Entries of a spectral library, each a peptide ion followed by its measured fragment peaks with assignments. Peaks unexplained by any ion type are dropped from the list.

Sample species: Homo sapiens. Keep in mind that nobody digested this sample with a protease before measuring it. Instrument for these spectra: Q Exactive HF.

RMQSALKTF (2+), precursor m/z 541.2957
mz = 815.458 y = 100 annotation = b7
mz = 687.362 y = 90 annotation = b6
mz = 916.505 y = 82 annotation = b8
mz = 267.134 y = 37 annotation = y2
mz = 86.097 y = 32 annotation = immonium L/I
mz = 574.278 y = 30 annotation = b5
mz = 659.368 y = 30 annotation = a6
mz = 166.087 y = 29 annotation = y1
mz = 84.082 y = 27 annotation = immonium K-NH3
mz = 898.494 y = 24 annotation = b8-H2O
mz = 185.129 y = 14 annotation = AL internal
mz = 249.124 y = 13 annotation = y2-H2O
mz = 120.081 y = 12 annotation = immonium F
mz = 798.432 y = 8 annotation = b7-NH3
mz = 157.134 y = 6 annotation = AL-CO internal
mz = 395.230 y = 6 annotation = y3
mz = 546.283 y = 5 annotation = a5
mz = 104.054 y = 2 annotation = immonium M
mz = 242.187 y = 2 annotation = LK internal
mz = 101.072 y = 2 annotation = immonium Q
mz = 84.045 y = 2 annotation = immonium Q-NH3
mz = 485.231 y = 2 annotation = b4-H2O
Estimated probability: 98%

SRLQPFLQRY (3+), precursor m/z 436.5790
mz = 485.285 y = 100 annotation = b4
mz = 579.327 y = 93 annotation = y4
mz = 466.242 y = 38 annotation = y3
mz = 823.449 y = 27 annotation = y6
mz = 726.395 y = 20 annotation = y5
mz = 120.081 y = 19 annotation = immonium F
mz = 291.673 y = 15 annotation = b5^2
mz = 136.076 y = 10 annotation = immonium Y
mz = 457.290 y = 8 annotation = a4
mz = 729.402 y = 7 annotation = b6
mz = 357.226 y = 6 annotation = b3
mz = 712.382 y = 5 annotation = b6-NH3
mz = 468.254 y = 5 annotation = b4-NH3
mz = 412.229 y = 4 annotation = y6^2
mz = 242.151 y = 4 annotation = LQ internal
mz = 182.082 y = 3 annotation = y1
mz = 244.140 y = 3 annotation = b2
mz = 101.072 y = 2 annotation = immonium Q
Estimated probability: 99%

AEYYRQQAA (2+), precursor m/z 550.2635
mz = 899.441 y = 100 annotation = y7
mz = 136.076 y = 64 annotation = immonium Y
mz = 173.092 y = 61 annotation = a2
mz = 201.087 y = 59 annotation = b2
mz = 736.372 y = 38 annotation = y6
mz = 573.309 y = 25 annotation = y5
mz = 102.055 y = 20 annotation = immonium E
mz = 811.383 y = 10 annotation = b6
mz = 84.045 y = 10 annotation = immonium E-H2O
mz = 161.092 y = 5 annotation = y2
mz = 101.071 y = 5 annotation = immonium Q
Estimated probability: 99%